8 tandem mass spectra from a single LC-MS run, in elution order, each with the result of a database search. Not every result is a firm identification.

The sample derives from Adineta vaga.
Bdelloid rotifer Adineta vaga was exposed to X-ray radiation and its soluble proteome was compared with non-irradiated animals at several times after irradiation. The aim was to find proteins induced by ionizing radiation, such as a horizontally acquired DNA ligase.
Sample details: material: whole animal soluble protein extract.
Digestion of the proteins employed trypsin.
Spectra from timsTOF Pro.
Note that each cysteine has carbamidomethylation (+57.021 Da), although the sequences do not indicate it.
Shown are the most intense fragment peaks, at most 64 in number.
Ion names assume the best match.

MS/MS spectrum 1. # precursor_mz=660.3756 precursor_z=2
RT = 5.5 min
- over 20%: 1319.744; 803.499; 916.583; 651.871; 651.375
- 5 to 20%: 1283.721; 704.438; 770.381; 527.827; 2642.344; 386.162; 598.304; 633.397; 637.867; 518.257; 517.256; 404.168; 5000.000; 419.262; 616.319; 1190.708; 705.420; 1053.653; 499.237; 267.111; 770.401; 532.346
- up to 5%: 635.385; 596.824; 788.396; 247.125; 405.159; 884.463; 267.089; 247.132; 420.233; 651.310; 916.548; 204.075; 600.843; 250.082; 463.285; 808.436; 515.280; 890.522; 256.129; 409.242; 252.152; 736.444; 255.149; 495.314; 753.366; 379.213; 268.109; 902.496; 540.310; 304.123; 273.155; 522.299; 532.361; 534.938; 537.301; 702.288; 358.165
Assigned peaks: 267.11: b2+ | 386.16: b3-H2O+ | 404.17: b3+ | 499.24: b4-H2O+ | 517.26: b4+ | 598.30: b5-H2O+ | 616.32: b5+ | 651.38: prec-H2O++ | 651.87: prec-NH3++ | 704.44: y5+ | 803.50: y6+ | 916.58: y7+ | 1053.65: y8+ | 1319.74: prec+
Shortlist:
1) HEHIVRM[+15.9949]LLR (confidence 60%)
Measured neutral mass: 1318.737 Da

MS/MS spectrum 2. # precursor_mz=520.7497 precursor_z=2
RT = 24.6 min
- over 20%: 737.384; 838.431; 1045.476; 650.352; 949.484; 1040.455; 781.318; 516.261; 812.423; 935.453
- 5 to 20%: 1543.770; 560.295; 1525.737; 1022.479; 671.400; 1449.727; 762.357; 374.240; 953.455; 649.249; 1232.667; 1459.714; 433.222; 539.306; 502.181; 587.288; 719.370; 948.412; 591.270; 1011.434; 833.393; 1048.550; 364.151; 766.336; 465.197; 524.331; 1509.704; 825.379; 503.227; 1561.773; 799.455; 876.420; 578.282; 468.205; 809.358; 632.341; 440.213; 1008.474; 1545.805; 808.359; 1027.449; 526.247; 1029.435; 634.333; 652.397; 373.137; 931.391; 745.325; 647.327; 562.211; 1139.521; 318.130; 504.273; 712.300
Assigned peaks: 318.13: internal-TSE | 364.15: internal-SEF | 373.14: b4-H2O+ | 374.24: y3+ | 465.20: internal-TSEF | 502.18: b5-H2O+ | 632.34: y5-H2O+ | 649.25: b6-H2O+ | 650.35: y5+ | 719.37: y6-H2O+ | 737.38: y6+ | 838.43: y7+ | 935.45: y8-H2O+ | 953.46: y8+
Shortlist:
1) SDTSEFLNK (confidence 98%)
Precursor mass error: +2.5 ppm
Matched intensity: 36%
Backbone bonds with an ion: 5 of 8
Measured neutral mass: 1039.485 Da
Residues whose order the peaks leave open: E5-F6, L7-K9

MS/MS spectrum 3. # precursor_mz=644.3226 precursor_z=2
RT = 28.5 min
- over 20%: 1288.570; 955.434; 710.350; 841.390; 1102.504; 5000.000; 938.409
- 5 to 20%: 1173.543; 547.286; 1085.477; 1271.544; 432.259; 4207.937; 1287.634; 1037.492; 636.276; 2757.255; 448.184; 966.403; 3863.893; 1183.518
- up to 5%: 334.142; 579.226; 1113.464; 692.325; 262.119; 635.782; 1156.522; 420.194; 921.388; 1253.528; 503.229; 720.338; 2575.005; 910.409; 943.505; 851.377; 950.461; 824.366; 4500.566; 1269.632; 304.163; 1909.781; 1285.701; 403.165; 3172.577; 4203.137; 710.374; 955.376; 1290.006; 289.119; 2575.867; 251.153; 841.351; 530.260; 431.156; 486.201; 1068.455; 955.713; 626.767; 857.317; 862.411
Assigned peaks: no assignments
Shortlist: unidentified
Measured neutral mass: 1286.631 Da
A peptide near this m/z would explain some peaks: DAFNMYDKER/2 at m/z 644.79, with 304.16: y2+ | 334.14: b3+ | 432.26: y3+ | 448.18: b4+ | 547.29: y4+ | 579.23: b5+ | 710.35: y5+ | 841.39: y6+ | 857.32: b7+ | 955.43: y7+ | 1102.50: y8+ | 1173.54: y9+

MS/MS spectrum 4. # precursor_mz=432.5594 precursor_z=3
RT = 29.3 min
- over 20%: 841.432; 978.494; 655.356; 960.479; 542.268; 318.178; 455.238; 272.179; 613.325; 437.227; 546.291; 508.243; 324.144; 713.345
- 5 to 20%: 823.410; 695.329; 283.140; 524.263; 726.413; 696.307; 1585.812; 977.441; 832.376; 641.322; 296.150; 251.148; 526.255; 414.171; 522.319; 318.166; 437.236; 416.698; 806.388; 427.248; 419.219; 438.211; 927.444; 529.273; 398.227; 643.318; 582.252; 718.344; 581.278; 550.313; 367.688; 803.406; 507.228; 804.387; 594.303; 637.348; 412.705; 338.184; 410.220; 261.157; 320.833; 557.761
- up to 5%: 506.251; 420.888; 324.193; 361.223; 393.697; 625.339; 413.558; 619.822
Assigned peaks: 251.15: internal-IH | 261.16: y2+ | 296.15: internal-HW-CO | 318.18: b3+ | 324.14: internal-HW | 412.71: y7-NH3++ | 427.25: a4+ | 437.23: b4-H2O+ | 455.24: b4+ | 546.29: y9++ | 613.33: a5+ | 619.82: y10++ | 637.35: y6-H2O+ | 641.32: b5+ | 655.36: y6+ | 823.41: y7-H2O+ | 841.43: y7+ | 960.48: y8-H2O+ | 978.49: y8+
Shortlist:
1) GFIHWVSHANK (confidence 85%)
Precursor mass error: -0.6 ppm
Matched intensity: 56%
Backbone bonds with an ion: 6 of 10
Measured neutral mass: 1294.656 Da
Residues whose order the peaks leave open: V6-A9, N10-K11

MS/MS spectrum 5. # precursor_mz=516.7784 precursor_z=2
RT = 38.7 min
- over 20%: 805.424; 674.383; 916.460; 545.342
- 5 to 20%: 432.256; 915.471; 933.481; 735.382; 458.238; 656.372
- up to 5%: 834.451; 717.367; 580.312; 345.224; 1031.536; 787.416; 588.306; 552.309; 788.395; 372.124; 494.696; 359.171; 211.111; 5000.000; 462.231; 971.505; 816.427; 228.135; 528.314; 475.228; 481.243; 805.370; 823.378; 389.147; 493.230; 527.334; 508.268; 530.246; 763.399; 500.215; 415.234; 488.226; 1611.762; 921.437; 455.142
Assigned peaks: 211.11: b2-NH3+ | 228.14: b2+ | 359.17: b3+ | 389.15: internal-QME | 415.23: y4-NH3+ | 432.26: y4+ | 458.24: y8-H2O++ | 508.27: prec-NH3++ | 527.33: y5-H2O+ | 528.31: y5-NH3+ | 545.34: y5+ | 656.37: y6-H2O+ | 674.38: y6+ | 787.42: y7-H2O+ | 788.40: y7-NH3+ | 805.42: y7+ | 915.47: y8-H2O+ | 916.46: y8-NH3+ | 933.48: y8+
Shortlist:
1) VQMELGTVR (confidence 98%)
Precursor mass error: -1.1 ppm
Matched intensity: 81%
Backbone bonds with an ion: 5 of 8
Measured neutral mass: 1031.542 Da
Residues whose order the peaks leave open: G6-R9

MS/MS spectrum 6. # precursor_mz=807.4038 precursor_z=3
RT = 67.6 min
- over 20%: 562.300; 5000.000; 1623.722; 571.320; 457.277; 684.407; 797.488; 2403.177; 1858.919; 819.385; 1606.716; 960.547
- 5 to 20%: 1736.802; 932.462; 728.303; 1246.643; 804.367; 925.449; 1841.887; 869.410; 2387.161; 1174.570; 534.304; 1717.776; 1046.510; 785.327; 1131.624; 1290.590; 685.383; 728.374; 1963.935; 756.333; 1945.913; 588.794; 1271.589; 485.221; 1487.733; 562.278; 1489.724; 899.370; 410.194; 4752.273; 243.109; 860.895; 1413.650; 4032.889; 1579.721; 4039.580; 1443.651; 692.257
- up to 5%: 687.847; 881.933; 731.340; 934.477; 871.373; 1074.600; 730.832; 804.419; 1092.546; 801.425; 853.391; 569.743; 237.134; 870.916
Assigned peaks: 457.28: b5+ | 571.32: b6+ | 684.41: b7+ | 756.33: y12++ | 925.45: y16++ | 932.46: y7+ | 1046.51: y18++ | 1736.80: b17+ | 1945.91: y17-H2O+ | 1963.94: y17+
Shortlist:
1) ISAGKNIGPAQFGSCM[+15.9949]TKFAYR (confidence 85%)
Precursor mass error: +4.9 ppm
Matched intensity: 25%
Backbone bonds with an ion: 7 of 21
Measured neutral mass: 2419.190 Da
Residues whose order the peaks leave open: I1-G4, G8-A10, Q11-C15, M16-T17, K18-R22

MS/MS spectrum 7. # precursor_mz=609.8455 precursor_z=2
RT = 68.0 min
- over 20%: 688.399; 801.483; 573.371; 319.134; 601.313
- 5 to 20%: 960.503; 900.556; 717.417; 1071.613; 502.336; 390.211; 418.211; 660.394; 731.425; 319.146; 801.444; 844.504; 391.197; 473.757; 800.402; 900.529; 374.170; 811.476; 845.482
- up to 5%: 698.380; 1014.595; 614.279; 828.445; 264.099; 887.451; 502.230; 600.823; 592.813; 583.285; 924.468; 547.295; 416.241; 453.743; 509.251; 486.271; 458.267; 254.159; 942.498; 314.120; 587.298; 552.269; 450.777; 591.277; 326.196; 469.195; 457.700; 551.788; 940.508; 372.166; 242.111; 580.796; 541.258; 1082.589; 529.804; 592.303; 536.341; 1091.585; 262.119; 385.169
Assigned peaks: 319.15: b3+ | 390.21: a4+ | 418.21: b4+ | 450.78: y8++ | 502.34: y4+ | 573.37: y5+ | 688.40: y6+ | 800.40: b8-H2O+ | 801.48: y7+ | 900.56: y8+ | 1014.60: y9+ | 1071.61: y10+
Shortlist:
1) FGNVLDATILR (confidence 98%)
Precursor mass error: -0.3 ppm
Matched intensity: 53%
Backbone bonds with an ion: 7 of 10
Measured neutral mass: 1217.676 Da
Residues whose order the peaks leave open: T8-R11

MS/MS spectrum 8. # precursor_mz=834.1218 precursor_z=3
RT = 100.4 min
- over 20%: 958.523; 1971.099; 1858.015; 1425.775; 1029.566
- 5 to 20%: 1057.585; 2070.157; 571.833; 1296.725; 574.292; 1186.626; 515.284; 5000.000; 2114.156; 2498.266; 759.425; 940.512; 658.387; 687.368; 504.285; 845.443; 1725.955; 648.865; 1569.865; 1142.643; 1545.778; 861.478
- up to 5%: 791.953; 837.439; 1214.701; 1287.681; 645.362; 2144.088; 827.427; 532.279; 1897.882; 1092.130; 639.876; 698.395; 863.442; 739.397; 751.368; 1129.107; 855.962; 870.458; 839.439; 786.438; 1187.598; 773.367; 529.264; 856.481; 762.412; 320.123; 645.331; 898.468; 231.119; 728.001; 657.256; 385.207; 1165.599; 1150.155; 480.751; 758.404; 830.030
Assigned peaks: no assignments
Shortlist: unknown
Measured neutral mass: 2499.344 Da